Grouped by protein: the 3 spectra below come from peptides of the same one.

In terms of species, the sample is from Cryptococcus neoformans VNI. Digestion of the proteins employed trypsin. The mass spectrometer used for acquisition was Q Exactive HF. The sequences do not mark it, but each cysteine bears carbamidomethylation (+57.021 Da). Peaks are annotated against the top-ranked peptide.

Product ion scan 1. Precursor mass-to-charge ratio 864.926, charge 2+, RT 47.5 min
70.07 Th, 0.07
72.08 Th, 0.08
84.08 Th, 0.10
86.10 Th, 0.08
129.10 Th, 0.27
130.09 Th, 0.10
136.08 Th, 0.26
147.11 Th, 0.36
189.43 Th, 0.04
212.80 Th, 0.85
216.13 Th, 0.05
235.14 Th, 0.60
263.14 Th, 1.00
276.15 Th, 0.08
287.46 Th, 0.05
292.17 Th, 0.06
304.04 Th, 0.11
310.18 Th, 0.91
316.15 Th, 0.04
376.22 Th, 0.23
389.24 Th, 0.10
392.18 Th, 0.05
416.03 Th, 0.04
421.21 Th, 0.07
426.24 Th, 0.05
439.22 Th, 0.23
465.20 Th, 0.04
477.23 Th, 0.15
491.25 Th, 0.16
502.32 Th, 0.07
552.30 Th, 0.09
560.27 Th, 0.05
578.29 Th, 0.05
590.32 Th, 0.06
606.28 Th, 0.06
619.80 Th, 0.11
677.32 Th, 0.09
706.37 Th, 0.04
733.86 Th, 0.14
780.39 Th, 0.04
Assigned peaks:
147.11: y1
310.18: y2
439.22: y3
552.30: y4
780.39: y6
619.80: y10++
677.32: y11++
733.86: y12++
263.14: b2
376.22: b3
491.25: b4
578.29: b5
706.37: b6
129.10: y1-H2O
130.09: y1-NH3
292.17: y2-H2O
421.21: y3-H2O
560.27: b5-H2O
235.14: a2
216.13: internal SK
316.15: internal LDS
392.18: internal YLD
72.08: imm(V)
84.08: imm(K-NH3)
86.10: imm(L/I)
136.08: imm(Y)
First choice: VYLDSKDQNNLEYK (99%)

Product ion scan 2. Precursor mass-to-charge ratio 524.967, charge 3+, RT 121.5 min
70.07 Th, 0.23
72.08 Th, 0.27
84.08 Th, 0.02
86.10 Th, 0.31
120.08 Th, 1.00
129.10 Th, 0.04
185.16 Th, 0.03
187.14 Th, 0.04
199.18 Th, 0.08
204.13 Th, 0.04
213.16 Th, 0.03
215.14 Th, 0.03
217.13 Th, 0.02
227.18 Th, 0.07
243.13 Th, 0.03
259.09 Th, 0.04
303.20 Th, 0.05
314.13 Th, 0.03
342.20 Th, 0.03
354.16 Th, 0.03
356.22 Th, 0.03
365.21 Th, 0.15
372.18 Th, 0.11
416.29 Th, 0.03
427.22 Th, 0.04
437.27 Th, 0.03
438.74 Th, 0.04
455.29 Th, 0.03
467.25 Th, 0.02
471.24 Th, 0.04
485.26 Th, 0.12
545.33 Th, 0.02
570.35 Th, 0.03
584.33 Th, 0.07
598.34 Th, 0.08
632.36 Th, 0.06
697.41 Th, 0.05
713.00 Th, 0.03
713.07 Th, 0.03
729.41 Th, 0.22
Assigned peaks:
204.13: y2
303.20: y3
416.29: y4
545.33: y5
632.36: y6
729.41: y7
365.21: y7++
438.74: y8++
227.18: b2
356.22: b3
485.26: b4
598.34: b5
697.41: b6
129.10: y1-H2O
467.25: b4-H2O
199.18: a2
570.35: a5
185.16: internal LV-CO
213.16: internal LV
215.14: internal LE-CO
243.13: internal LE
259.09: internal EE
314.13: internal PSE
342.20: internal ELV
354.16: internal LEE-H2O
372.18: internal LEE
427.22: internal PSEI
471.24: internal EELV
70.07: imm(P)
72.08: imm(V)
84.08: imm(K-NH3)
86.10: imm(L/I)
120.08: imm(F)
First choice: ILEELVFPSEIVGK (99%)

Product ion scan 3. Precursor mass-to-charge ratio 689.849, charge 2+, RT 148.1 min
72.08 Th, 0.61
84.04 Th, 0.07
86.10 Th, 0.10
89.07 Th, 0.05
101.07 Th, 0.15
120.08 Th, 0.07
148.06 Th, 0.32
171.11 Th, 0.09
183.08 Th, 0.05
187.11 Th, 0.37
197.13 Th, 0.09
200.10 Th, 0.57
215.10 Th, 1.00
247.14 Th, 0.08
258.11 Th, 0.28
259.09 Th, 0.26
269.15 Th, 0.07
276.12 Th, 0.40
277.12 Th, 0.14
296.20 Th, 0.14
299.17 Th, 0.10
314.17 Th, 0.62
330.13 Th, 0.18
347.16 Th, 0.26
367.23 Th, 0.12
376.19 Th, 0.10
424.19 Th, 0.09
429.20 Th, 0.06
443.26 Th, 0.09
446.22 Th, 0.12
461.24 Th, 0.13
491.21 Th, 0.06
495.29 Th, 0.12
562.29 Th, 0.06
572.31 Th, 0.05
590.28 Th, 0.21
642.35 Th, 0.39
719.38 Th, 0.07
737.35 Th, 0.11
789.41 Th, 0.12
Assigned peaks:
148.06: y1
276.12: y2
347.16: y3
446.22: y4
642.35: y6
789.41: y7
215.10: b2
314.17: b3
461.24: b4
590.28: b5
737.35: b6
258.11: y2-H2O
259.09: y2-NH3
330.13: y3-NH3
429.20: y4-NH3
187.11: a2
562.29: a5
171.11: internal VA
197.13: internal PV
200.10: internal AQ
247.14: internal VF
277.12: internal FE
296.20: internal PVV
299.17: internal VAQ
367.23: internal PVVA
376.19: internal VFE
424.19: internal FEF
443.26: internal FPVV
495.29: internal PVVAQ
72.08: imm(V)
84.04: imm(E-H2O)
101.07: imm(Q)
120.08: imm(F)
First choice: DVVFEFPVVAQE (99%)

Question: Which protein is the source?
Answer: 40S ribosomal protein S7 (CNAG_04445, J9VZI7).

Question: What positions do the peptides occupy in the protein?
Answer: ILEELVFPSEIVGK (133-146), VYLDSKDQNNLEYK (160-173), DVVFEFPVVAQE (188-199).

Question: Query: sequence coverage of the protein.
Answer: The protein has 199 residues and they cover 40 of them (20%).